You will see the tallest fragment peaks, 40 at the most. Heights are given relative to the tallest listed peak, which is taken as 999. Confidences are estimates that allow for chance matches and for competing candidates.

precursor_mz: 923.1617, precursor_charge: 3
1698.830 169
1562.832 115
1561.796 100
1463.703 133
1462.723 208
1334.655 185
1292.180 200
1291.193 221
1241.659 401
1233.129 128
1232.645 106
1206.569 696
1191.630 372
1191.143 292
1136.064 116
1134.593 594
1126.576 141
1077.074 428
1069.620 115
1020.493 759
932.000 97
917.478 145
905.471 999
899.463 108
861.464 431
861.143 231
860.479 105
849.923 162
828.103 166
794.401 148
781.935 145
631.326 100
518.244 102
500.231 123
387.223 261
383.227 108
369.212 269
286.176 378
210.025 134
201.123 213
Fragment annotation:
905.471  y8+
1020.493  y9+
1206.569  y10+
1334.655  y11+
1462.723  y12+
1561.796  y13+
1698.830  y14+
849.923  y14++
899.463  y15++
1077.074  y19++
1134.593  y20++
1191.143  y21++
1241.659  y22++
828.103  y22+++
1291.193  y23++
286.176  b3+
387.223  b4+
1069.620  b11+
932.000  b17++
1232.645  y22-H2O++
1233.129  y22-NH3++
369.212  b4-H2O+
917.478  parent-NH3+++
201.123  internal-VT
Match: SVVTLDGGKLVHVQKWDGQETTLTR
Match probability: 0.99
Lower-ranked matches: -
Share of listed intensity explained: 73% | Protein match: Fatty acid-binding protein, heart (Fabp3, P07483)

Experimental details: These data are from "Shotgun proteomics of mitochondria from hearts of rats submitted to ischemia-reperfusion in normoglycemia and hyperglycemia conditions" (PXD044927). Taxon: Rattus norvegicus. Sample conditions: material: cardiac mitochondria; treatment: ex vivo ischemia-reperfusion; medium: hyperglycemic Krebs-Henseleit buffer. Proteolysis was carried out with trypsin. The instrument used was Q Exactive HF.